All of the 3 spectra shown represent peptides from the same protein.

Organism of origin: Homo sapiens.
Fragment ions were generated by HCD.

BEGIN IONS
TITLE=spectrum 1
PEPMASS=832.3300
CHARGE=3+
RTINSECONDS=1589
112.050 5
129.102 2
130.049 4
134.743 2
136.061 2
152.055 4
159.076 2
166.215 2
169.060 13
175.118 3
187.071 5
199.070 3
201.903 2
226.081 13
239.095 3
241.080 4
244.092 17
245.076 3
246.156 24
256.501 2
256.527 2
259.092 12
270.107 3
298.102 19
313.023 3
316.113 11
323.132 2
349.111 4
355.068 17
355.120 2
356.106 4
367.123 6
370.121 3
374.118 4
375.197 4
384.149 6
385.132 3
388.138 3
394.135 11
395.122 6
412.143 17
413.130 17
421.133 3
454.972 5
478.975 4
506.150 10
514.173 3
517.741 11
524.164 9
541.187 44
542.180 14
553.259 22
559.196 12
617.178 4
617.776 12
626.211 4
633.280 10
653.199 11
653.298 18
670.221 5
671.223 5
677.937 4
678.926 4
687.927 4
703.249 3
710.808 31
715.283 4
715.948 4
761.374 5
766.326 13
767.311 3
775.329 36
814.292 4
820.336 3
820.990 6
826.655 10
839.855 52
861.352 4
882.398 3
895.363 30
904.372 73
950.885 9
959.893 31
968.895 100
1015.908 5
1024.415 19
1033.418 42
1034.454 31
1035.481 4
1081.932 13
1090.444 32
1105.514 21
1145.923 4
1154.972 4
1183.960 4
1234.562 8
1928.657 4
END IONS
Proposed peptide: EGENEEEEEDAEAGSEKEEEAR
Estimated confidence: near certain
Assigned peaks: [(159.076, "a2"), (169.060, "b2-H2O"), (175.118, "y1"), (187.071, "b2"), (226.081, "internal-EN-H2O"), (241.080, "internal-EE-H2O"), (244.092, "internal-EN"), (245.076, "internal-ED"), (246.156, "y2"), (259.092, "internal-EE"), (298.102, "b3-H2O"), (316.113, "b3"), (356.106, "internal-EED-H2O"), (374.118, "internal-EED"), (375.197, "y3"), (412.143, "b4-H2O"), (413.130, "b4-NH3"), (517.741, "y9²⁺"), (541.187, "b5-H2O"), (542.180, "b5-NH3"), (553.259, "y10²⁺"), (559.196, "b5"), (617.776, "y11²⁺"), (633.280, "y5"), (653.298, "y12²⁺"), (670.221, "b6-H2O"), (671.223, "b6-NH3"), (710.808, "y13²⁺"), (761.374, "y6"), (766.326, "y14-H2O²⁺"), (775.329, "y14²⁺"), (826.655, "p-NH3³⁺"), (839.855, "y15²⁺"), (895.363, "y16-H2O²⁺"), (904.372, "y16²⁺"), (959.893, "y17-H2O²⁺"), (968.895, "y17²⁺"), (1024.415, "y18-H2O²⁺"), (1033.418, "y18²⁺"), (1081.932, "y19-NH3²⁺"), (1090.444, "y19²⁺"), (1105.514, "y10"), (1154.972, "y20²⁺"), (1234.562, "y11")]

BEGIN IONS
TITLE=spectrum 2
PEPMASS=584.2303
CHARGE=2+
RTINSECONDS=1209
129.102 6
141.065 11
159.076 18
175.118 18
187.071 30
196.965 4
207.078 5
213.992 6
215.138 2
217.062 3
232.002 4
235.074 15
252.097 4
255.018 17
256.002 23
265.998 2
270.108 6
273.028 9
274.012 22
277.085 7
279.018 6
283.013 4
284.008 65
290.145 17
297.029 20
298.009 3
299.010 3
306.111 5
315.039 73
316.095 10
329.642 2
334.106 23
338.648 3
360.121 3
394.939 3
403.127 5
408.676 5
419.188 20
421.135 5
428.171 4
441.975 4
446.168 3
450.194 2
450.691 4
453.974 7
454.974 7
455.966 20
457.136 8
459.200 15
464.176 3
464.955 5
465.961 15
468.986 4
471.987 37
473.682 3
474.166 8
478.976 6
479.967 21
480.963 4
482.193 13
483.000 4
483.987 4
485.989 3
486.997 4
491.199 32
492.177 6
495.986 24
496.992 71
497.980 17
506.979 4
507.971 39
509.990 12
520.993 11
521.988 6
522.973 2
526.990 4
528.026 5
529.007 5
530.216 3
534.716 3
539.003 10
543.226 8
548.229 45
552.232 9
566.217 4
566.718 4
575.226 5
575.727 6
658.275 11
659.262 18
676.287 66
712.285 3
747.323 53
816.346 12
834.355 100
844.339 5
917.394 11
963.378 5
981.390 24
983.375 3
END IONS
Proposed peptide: GEM[+15.9949]SAQEEDR
Estimated confidence: near certain
Assigned peaks: [(159.076, "a2"), (175.118, "y1"), (187.071, "b2"), (207.078, "internal-M[+15.9949]S-CO"), (217.062, "internal-M[+15.9949]S-H2O"), (235.074, "internal-M[+15.9949]S"), (270.108, "b3-CH4SO"), (277.085, "internal-EM[+15.9949]"), (290.145, "y2"), (306.111, "a3"), (316.095, "b3-H2O"), (329.642, "y5-H2O²⁺"), (334.106, "b3"), (338.648, "y5²⁺"), (403.127, "b4-H2O"), (408.676, "y7-H2O²⁺"), (419.188, "y3"), (421.135, "b4"), (459.200, "y8-CH4SO²⁺"), (464.176, "a5"), (474.166, "b5-H2O"), (482.193, "y8-H2O²⁺"), (491.199, "y8²⁺"), (492.177, "b5"), (530.216, "y4-H2O"), (548.229, "y4"), (552.232, "p-CH4SO²⁺"), (575.226, "p-H2O²⁺"), (575.727, "p-H2O²⁺+i"), (658.275, "y5-H2O"), (659.262, "y5-NH3"), (676.287, "y5"), (747.323, "y6"), (816.346, "y7-H2O"), (834.355, "y7"), (917.394, "y8-CH4SO"), (963.378, "y8-H2O"), (981.390, "y8")]

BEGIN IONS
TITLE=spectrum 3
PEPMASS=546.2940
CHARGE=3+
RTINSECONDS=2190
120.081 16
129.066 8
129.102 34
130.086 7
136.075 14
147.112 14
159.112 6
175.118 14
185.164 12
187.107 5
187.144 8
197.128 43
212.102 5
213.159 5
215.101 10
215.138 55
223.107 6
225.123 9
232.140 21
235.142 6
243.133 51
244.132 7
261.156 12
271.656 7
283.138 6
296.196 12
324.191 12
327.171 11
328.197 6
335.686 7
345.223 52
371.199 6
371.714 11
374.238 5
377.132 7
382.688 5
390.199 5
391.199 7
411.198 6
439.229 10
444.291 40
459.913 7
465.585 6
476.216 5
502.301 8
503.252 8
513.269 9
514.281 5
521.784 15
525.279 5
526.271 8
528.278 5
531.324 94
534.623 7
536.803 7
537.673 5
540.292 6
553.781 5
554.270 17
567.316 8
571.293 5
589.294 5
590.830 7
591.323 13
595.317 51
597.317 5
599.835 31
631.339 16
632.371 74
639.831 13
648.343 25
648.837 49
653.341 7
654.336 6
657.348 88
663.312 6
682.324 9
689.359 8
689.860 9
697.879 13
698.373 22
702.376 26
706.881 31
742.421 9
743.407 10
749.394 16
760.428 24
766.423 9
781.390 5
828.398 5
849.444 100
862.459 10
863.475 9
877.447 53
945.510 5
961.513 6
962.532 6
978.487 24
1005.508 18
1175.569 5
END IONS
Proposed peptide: [-17.0265]-QIVDRPGQQTSVIGR
Estimated confidence: near certain
Assigned peaks: [(159.112, "internal-SV-CO"), (175.118, "y1"), (185.164, "internal-IV-CO"), (187.107, "internal-SV"), (197.128, "a2"), (213.159, "internal-IV"), (215.101, "internal-VD"), (225.123, "b2"), (232.140, "y2"), (283.138, "internal-PGQ"), (296.196, "a3"), (324.191, "b3"), (328.197, "y3-NH3"), (345.223, "y3"), (371.714, "y7-H2O²⁺"), (411.198, "internal-PGQQ"), (439.229, "b8²⁺"), (444.291, "y4"), (503.252, "b9²⁺"), (513.269, "y10-NH3²⁺"), (521.784, "y10²⁺"), (531.324, "y5"), (540.292, "p-H2O³⁺"), (553.781, "b10²⁺"), (590.830, "y11-H2O²⁺"), (591.323, "y11-NH3²⁺"), (595.317, "b5"), (599.835, "y11²⁺"), (632.371, "y6"), (648.343, "y12-H2O²⁺"), (648.837, "y12-NH3²⁺"), (657.348, "y12²⁺"), (697.879, "y13-H2O²⁺"), (698.373, "y13-NH3²⁺"), (706.881, "y13²⁺"), (742.421, "y7-H2O"), (743.407, "y7-NH3"), (749.394, "b7"), (760.428, "y7"), (877.447, "b8"), (945.510, "y9"), (1005.508, "b9"), (1175.569, "b11-H2O")]

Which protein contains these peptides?
Pescadillo homolog (PES1, O00541).

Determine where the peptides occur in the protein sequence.
GEMSAQEEDR (304-313), QIVDRPGQQTSVIGR (376-390), EGENEEEEEDAEAGSEKEEEAR (474-495).

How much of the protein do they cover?
Coverage = 47/588 residues = 8%.